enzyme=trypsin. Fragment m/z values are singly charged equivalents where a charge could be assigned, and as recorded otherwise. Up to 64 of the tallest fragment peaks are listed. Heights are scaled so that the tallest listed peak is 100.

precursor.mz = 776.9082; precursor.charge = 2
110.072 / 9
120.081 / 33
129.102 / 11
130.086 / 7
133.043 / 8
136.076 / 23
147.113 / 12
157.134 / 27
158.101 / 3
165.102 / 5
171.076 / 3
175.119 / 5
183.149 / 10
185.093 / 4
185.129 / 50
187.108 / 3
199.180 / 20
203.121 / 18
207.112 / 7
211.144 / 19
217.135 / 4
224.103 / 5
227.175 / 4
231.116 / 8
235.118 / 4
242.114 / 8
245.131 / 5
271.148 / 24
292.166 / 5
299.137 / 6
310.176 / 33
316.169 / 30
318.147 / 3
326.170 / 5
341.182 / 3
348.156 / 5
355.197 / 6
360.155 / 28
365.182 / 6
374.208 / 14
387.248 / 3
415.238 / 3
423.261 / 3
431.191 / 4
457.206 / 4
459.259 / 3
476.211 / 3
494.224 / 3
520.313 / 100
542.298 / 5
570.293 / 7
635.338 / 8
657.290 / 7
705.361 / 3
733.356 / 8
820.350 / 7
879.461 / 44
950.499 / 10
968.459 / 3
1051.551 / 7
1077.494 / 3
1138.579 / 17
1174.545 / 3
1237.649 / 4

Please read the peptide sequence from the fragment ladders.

Precursor neutral mass is 1551.802 Da (m/z 776.9082, charge state 2+).

y series, read from the C-terminus, starting from water plus a proton (19.018):
y1 147.113: +128.095 = K
y2 310.176: +163.063 = Y
y3 423.261: +113.085 = L/I
y4 520.313: +97.052 = P
y5 635.338: +115.025 = D
y7 879.461: +244.123 = a gap consistent with F + P, or L/I + M
y8 950.499: +71.038 = A
y9 1051.551: +101.052 = T
y10 1138.579: +87.028 = S
y11 1237.649: +99.070 = V
From the final y ion to the whole peptide (MH+): 315.16 = residues not identified by this step

Beginning at a proton (1.007), read the b ions from the N-terminus:
b2 185.129: +184.122 = a gap consistent with A + L/I
b3 316.169: +131.040 = M
b4 415.238: +99.069 = V

Partial sequence: (184.122 Da)MVSTA(244.123 Da)DPLYK. L = Leu or Ile.

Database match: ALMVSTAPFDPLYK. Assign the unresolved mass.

The gap of 184.122 is AL, calculated 184.121.
The gap of 244.123 is PF, calculated 244.121.
Peptide mass: 1551.801 Da (calculated).

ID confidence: high
Marked peaks: 120.081: immonium F; 129.102: y1-H2O; 130.086: y1-NH3; 136.076: immonium Y; 147.113: y1; 157.134: a2; 183.149: internal PL-CO; 185.129: b2; 187.108: internal VS; 203.121: internal MV-CO; 211.144: internal PL; 217.135: internal LM-CO; 231.116: internal MV; 245.131: internal LM; 292.166: y2-H2O; 310.176: y2; 316.169: b3; 318.147: internal MVS; 326.170: internal DPL; 360.155: internal PFD; 374.208: internal PLY; 415.238: b4; 423.261: y3; 431.191: internal APFD; 457.206: internal PFDP; 520.313: y4; 570.293: internal PFDPL; 635.338: y5; 733.356: internal PFDPLY; 879.461: y7; 950.499: y8; 1051.551: y9; 1138.579: y10; 1237.649: y11